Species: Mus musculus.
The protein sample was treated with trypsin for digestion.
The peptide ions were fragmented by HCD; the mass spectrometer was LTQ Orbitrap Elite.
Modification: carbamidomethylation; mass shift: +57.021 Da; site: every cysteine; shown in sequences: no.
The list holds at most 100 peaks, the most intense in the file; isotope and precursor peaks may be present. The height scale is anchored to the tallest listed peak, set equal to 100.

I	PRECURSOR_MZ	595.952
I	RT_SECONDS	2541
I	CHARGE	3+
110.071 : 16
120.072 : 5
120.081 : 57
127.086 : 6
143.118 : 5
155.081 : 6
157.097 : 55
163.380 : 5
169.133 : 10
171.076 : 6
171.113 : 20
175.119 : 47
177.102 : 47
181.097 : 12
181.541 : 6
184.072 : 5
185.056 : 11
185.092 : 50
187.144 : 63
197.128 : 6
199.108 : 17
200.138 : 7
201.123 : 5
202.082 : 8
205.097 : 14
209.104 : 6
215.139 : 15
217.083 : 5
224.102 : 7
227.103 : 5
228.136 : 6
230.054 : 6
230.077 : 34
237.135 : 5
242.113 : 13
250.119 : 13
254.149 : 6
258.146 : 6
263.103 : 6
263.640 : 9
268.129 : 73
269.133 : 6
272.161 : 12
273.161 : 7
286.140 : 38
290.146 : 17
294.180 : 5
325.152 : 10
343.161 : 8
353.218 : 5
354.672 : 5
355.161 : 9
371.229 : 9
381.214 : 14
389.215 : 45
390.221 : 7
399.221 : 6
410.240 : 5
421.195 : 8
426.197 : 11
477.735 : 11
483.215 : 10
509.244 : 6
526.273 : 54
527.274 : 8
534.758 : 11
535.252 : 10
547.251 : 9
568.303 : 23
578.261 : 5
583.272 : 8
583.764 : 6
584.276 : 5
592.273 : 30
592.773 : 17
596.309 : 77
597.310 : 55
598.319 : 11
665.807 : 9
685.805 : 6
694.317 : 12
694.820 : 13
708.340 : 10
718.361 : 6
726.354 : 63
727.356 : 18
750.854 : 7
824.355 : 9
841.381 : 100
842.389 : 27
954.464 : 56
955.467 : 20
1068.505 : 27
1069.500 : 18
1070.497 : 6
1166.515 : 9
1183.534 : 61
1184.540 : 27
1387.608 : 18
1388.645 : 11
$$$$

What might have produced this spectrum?
- SPTIGFDNLDEAHVDR (confidence 99%)

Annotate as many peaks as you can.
{"841.38": "y7", "268.13": "b3-18", "187.14": "internal TI-28", "726.35": "y6", "1183.53": "y10", "120.08": "immonium F", "954.46": "y8", "157.10": "a2", "526.27": "y4", "185.09": "b2", "175.12": "y1", "177.10": "internal GF-28", "389.22": "y3", "286.14": "b3", "230.08": "internal DN", "592.27": "y10^2", "1068.51": "y9", "842.39": "y7 iso1", "1184.54": "y10 iso1", "955.47": "y8 iso1", "171.11": "internal IG", "727.36": "y6 iso1", "1069.50": "y9 iso1", "290.15": "y2", "592.77": "y10^2 iso1", "199.11": "internal PT", "110.07": "immonium H", "215.14": "internal TI", "205.10": "internal GF", "381.21": "b4-18", "694.82": "y12^2 iso1", "694.32": "y12^2", "181.10": "internal PT-18", "272.16": "internal TIG", "477.74": "y8^2", "534.76": "y9^2", "708.34": "y6-18", "1166.52": "y10-17", "371.23": "a4", "263.64": "y4^2", "824.36": "y7-17", "665.81": "y11^2", "527.27": "y4 iso1", "343.16": "internal DNL", "202.08": "internal DN-28", "583.27": "y10-18^2", "421.20": "y7^2", "750.85": "y13^2", "390.22": "y3 iso1", "200.14": "internal NL-28", "263.10": "internal FD", "197.13": "internal TI-18", "228.14": "internal NL", "209.10": "internal AH", "509.24": "y4-17", "685.81": "y12-17^2", "583.76": "y10-17^2", "258.15": "a3", "254.15": "internal TIG-18", "399.22": "b4", "269.13": "b3-18 iso1", "1070.50": "y9 iso2", "354.67": "y6-18^2", "143.12": "internal IG-28", "237.14": "internal HV"}

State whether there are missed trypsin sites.
Count: 0.